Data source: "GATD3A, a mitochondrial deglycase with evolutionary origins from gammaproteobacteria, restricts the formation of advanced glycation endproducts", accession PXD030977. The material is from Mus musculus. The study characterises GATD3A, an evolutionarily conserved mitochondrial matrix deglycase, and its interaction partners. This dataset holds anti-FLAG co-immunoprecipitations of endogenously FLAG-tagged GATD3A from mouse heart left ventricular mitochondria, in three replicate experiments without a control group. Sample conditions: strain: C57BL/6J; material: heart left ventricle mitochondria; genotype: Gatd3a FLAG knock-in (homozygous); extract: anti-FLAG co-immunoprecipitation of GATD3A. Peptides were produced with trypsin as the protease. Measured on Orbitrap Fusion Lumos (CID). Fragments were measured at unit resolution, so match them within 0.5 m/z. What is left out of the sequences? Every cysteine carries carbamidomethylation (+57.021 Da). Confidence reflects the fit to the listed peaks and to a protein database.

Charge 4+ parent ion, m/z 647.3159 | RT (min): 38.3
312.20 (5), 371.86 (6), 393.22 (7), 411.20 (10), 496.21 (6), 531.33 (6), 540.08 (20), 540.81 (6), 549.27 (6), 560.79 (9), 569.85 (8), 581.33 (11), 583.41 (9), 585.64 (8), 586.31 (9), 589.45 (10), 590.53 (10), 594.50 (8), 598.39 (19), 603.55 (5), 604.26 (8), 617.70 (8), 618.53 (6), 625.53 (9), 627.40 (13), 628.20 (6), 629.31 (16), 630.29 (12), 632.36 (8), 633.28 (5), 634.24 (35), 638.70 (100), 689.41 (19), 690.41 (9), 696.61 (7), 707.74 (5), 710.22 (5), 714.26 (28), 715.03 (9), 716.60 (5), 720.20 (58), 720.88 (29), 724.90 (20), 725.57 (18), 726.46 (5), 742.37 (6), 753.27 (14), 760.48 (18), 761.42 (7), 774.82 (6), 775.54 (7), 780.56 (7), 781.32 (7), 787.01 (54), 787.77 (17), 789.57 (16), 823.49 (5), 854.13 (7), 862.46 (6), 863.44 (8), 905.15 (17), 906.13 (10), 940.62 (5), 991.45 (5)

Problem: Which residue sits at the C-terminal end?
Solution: Lysine (K).

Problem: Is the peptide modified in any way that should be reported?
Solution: No, none to report.

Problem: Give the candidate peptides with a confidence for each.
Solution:
1. EVTVGHEQEEGGKWPYAGTAEAIK	0.99

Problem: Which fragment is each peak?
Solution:
* 411.20 = b(4)-H2O
* 531.33 = y(5)
* 569.85 = b(10)++ or y(16)+++
* 598.39 = b(11)++
* 632.36 = y(6)
* 689.41 = y(7)
* 690.41 = y(7) 13C
* 696.61 = y(13)++
* 720.20 = y(20)+++
* 724.90 = y(14)++
* 742.37 = y(8)-H2O
* 760.48 = y(8)
* 761.42 = y(8) 13C
* 787.01 = y(22)+++
* 789.57 = y(15)++
* 854.13 = y(16)++
* 862.46 = b(8)-H2O
* 863.44 = b(8)-NH3
* 905.15 = b(16)-H2O++
* 991.45 = b(9)-H2O

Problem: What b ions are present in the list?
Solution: b11.

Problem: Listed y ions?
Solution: y5, y6, y7, y8, y13, y14, y15, y16, y20 and y22.

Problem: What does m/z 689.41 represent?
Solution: The peak at m/z 689.41 comes from y(7), that is, the last 7 residues (GTAEAIK), charge 1+.